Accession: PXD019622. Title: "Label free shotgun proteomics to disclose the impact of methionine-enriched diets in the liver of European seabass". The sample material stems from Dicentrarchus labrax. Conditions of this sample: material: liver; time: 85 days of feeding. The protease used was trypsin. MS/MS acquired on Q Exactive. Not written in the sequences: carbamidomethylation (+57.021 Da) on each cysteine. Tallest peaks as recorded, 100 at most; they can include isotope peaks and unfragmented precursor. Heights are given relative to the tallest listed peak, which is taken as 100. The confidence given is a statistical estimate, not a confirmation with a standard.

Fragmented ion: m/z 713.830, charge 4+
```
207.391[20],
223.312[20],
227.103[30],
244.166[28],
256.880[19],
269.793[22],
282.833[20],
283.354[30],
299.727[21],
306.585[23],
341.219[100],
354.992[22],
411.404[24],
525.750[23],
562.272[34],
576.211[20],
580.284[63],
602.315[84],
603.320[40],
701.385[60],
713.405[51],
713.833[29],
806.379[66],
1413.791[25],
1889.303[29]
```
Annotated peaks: {"244.166": "y2", "341.219": "y3", "602.315": "y6", "701.385": "y7", "580.284": "b6", "806.379": "b8", "562.272": "b6-H2O", "227.103": "internal PE", "603.320": "y6 isotope"}
What it could be:
* HQAAATPEPPQKDDDEEEYVSSSPPK [0.60]